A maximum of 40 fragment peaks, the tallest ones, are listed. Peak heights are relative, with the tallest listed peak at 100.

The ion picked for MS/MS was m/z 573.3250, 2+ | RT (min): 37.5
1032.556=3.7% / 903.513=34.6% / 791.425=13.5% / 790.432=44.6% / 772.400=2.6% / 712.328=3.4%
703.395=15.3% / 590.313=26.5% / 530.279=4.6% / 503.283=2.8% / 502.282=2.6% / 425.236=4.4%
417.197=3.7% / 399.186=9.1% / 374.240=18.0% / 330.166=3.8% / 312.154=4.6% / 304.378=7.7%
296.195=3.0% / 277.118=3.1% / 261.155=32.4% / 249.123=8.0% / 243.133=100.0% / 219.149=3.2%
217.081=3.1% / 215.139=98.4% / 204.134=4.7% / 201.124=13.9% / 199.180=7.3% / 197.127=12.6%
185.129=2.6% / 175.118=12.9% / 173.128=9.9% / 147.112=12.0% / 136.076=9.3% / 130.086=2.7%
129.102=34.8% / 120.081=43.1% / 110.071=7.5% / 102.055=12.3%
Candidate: LEISLSEIGGK, probability 99%
Elemental formula: C50H88N12O18
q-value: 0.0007
Order not fixed by the main ion series: none
What each peak is:
- b2, 243.133
- a2, 215.139
- y8, 790.432
- y1-H2O, 129.102
- y9, 903.513
- y3, 261.155
- y6, 590.313
- y4, 374.240
- y7, 703.395
- internal-IS, 201.124
- Imm-E, 102.055
- y1, 147.112
- internal-IS-CO, 173.128
- y2, 204.134
- internal-EIS-H2O, 312.154
- b4-H2O, 425.236
- internal-EIS, 330.166
- internal-SLSE, 417.197
- y10, 1032.556
- internal-SE, 217.081
- y5, 503.283
- y1-NH3, 130.086
- b7, 772.400

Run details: In terms of species, the sample is from Prorocentrum donghaiense. Sample conditions: material: cells (field phytoplankton); setting: coastal sea, dinoflagellate bloom area; extract: tryptic peptides, high-pH reversed-phase fraction. The protease here was trypsin. Instrument and fragmentation method: Q Exactive HF, HCD.